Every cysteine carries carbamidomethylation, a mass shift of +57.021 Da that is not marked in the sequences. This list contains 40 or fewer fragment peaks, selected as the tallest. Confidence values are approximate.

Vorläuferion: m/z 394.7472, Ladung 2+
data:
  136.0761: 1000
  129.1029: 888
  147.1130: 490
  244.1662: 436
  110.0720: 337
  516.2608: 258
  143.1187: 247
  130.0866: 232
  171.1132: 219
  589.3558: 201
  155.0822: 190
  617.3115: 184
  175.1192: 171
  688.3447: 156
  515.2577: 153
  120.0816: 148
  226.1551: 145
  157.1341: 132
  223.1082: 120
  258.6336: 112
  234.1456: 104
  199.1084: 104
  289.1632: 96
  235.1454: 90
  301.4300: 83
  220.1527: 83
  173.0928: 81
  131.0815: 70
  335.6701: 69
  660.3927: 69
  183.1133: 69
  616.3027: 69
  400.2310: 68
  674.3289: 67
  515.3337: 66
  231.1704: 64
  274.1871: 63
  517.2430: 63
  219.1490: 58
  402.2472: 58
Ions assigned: 147.11 -> y1; 234.15 -> y2; 589.36 -> y5; 660.39 -> y6; 129.10 -> y1-H2O; 130.09 -> y1-NH3; 183.11 -> b2-NH3
Putative peptide: KAELISK
Confidence: 0.75
Alternatives: AKEILSK, 0.10; KALLESK, 0.10

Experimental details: Organism of origin: Danio rerio. The protease here was trypsin. The measurements used Q Exactive HF as the mass spectrometer and HCD for fragmentation.